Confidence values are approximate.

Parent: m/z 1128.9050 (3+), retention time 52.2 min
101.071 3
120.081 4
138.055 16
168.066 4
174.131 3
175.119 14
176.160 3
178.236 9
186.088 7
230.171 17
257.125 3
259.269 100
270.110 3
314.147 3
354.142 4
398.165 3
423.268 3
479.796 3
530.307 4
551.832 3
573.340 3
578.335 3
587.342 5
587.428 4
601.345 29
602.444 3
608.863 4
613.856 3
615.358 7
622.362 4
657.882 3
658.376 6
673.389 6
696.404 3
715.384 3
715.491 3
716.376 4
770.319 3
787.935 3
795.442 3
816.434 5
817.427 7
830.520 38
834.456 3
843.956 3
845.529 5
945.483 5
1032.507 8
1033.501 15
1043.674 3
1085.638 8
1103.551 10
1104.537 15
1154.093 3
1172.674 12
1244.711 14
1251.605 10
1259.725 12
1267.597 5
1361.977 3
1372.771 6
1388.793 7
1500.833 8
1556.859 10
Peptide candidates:
1) (+229.16)-K(+229.16)QNQQSASGQGQFGTEFASETNAQQVR (0.75)
Fragment matches:
* 175.119 = y1
* 530.307 = y4
* 601.345 = y5
* 715.384 = y6
* 816.434 = y7
* 945.483 = y8
* 1032.507 = y9
* 1103.551 = y10
* 587.428 = b1
* 715.491 = b2
* 1085.638 = b5
* 1172.674 = b6
* 622.362 = b7(2+)
* 578.335 = b6-NH3(2+)
* 613.856 = b7-NH3(2+)
* 314.147 = internal QGQ
* 101.071 = Imm-Q
* 120.081 = Imm-F
* 230.171 = whole tag

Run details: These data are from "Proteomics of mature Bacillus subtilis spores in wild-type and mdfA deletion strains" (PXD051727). The sample was sourced from Bacillus subtilis PY79. Sample details: strain: PY79; material: mature spores; extract: high pH reversed-phase peptide fraction; fraction: 3. The proteins underwent trypsin digestion. Analysis was carried out on Orbitrap Fusion.